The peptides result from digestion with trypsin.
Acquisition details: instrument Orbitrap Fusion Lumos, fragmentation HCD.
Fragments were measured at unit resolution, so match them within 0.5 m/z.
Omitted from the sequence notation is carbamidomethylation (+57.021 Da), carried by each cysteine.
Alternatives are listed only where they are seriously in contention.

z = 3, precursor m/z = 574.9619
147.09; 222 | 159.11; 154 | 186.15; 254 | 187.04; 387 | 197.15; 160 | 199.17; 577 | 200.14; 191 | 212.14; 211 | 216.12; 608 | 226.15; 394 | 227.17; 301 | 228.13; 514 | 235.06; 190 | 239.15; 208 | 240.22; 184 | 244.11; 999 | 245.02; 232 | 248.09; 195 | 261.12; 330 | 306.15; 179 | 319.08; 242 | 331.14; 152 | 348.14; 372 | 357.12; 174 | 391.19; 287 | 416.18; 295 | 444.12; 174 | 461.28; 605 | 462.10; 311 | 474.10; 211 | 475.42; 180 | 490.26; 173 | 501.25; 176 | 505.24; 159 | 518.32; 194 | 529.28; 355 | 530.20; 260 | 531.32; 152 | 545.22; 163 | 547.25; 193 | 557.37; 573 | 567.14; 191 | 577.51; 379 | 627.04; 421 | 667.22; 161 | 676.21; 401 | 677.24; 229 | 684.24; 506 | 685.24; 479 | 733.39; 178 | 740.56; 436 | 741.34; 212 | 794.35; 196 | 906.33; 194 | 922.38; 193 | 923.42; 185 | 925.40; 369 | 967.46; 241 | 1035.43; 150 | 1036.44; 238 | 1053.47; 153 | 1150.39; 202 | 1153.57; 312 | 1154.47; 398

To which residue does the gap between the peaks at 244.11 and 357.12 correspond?
A gap of 113.01 fits leucine or isoleucine (L/I), residue mass 113.08.

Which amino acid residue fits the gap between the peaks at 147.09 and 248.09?
gap=101.00; residue=threonine (T); residue mass=101.05

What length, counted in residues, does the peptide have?
15 amino acid residues.

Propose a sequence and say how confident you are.
1. GWLNVGESFLDKETK (99%)

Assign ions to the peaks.
y(1) at 147.09; Imm-W at 159.11; a(2) at 216.12; b(2)-H2O at 226.15; b(2) at 244.11; y(2) at 248.09; b(3) at 357.12; y(8)-H2O²⁺ at 475.42; y(4) at 505.24; y(10)²⁺ at 577.51; y(11)²⁺ at 627.04; y(12)²⁺ at 684.24; y(6) at 733.39; y(13)²⁺ at 740.56; y(8) at 967.46; y(10) at 1153.57

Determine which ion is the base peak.
You are looking at b(2) at m/z 244.11, which corresponds to the first 2 residues (GW), charge 1+.

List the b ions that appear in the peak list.
b2 and b3.

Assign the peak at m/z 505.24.
The identity of the m/z 505.24 peak is y(4): the last 4 residues (KETK), charge 1+.

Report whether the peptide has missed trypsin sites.
Uncut after K12; total 1.